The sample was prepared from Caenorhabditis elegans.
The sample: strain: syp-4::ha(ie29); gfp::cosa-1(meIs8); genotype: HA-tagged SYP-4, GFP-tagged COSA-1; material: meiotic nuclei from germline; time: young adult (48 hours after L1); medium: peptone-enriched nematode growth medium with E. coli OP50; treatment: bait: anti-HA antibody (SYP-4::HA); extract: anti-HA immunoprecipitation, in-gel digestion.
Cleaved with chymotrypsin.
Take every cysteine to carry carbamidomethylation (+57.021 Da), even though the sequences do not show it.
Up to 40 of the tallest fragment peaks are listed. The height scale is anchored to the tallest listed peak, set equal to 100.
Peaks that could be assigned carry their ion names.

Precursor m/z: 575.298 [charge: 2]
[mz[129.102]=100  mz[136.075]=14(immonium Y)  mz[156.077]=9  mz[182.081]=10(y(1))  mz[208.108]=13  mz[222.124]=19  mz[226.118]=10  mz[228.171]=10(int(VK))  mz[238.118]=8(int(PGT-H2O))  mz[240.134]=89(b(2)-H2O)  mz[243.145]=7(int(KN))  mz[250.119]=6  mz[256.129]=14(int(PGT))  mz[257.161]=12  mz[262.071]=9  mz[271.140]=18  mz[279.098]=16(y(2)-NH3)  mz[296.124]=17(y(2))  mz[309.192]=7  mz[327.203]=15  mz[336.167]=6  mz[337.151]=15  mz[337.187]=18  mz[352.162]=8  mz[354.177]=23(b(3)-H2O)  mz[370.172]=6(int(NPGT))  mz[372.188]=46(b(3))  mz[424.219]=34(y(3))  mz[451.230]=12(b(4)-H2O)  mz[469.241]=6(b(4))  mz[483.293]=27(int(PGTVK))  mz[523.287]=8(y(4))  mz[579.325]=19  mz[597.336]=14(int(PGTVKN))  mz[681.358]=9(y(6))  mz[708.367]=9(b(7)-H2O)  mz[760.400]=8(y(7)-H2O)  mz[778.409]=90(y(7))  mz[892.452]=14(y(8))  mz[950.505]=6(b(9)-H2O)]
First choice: EKNPGTVKNY
ID confidence: very strong
Intensity explained: 64%
Cleavages seen: 7 of 9
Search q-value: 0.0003
Protein's organism: Caenorhabditis elegans
Neutral mass: 1148.581 Da